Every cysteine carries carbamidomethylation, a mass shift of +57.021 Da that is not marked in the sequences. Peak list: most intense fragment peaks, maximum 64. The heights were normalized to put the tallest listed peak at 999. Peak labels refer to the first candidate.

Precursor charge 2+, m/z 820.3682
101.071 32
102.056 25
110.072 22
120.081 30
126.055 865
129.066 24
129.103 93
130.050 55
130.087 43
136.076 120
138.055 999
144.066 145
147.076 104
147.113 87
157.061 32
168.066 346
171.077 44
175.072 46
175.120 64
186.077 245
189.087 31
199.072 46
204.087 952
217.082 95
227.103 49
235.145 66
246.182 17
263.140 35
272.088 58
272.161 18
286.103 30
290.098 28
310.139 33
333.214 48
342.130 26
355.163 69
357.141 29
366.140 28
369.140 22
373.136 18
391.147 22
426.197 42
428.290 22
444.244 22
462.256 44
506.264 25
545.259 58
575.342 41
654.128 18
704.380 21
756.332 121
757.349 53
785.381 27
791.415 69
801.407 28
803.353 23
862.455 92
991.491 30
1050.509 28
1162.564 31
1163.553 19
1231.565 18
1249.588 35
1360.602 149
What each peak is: 147.113 y1 +K | 246.182 y2 +V | 333.214 y3 +S | 462.256 y4 +E | 575.342 y5 +I | 704.380 y6 +E | 791.415 y7 +S | 862.455 y8 +A | 991.491 y9 +E | 1162.564 y11 +GN | 1249.588 y12 +S | 175.072 b2 +SS | 290.098 b3 +D | 391.147 b4 +T | 129.103 y1-H2O | 130.087 y1-NH3 | 444.244 y4-H2O | 157.061 b2-H2O | 272.088 b3-H2O | 373.136 b4-H2O | 147.076 a2 | 102.056 immonium E
Interpretation: SSDTSGNEASEIESVK
Certainty: 90%
Modifications: none; Calculated mass: 1638.7221 Da; Precursor error: -0.1 ppm; Bonds covered: 13 of 15; Protein match: Centromere protein U (CENPU, Q71F23); Taxon: Homo sapiens; Measured neutral mass: 1638.722 Da; Order not fixed by the main ion series: G6-N7

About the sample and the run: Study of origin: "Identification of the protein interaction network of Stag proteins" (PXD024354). The sample is from Homo sapiens. The study maps chromatin-bound STAG1 (SA1) interaction partners in HCT116 cells with and without acute auxin-induced RAD21 (cohesin) degradation. SA1 immunoprecipitations from untreated, auxin-treated, control siRNA and SA1 siRNA cells, plus IgG mock pulldowns, were compared by label-free quantification in three biological replicates. Recorded for this sample: strain: HCT116 RAD21-mAID-mClover OsTIR1; material: chromatin-bound protein immunoprecipitate. Digest: trypsin. The mass spectrometer was Q Exactive. Peaks come from MaxQuant's processed lists, in which most multiply charged fragments are given as 1+.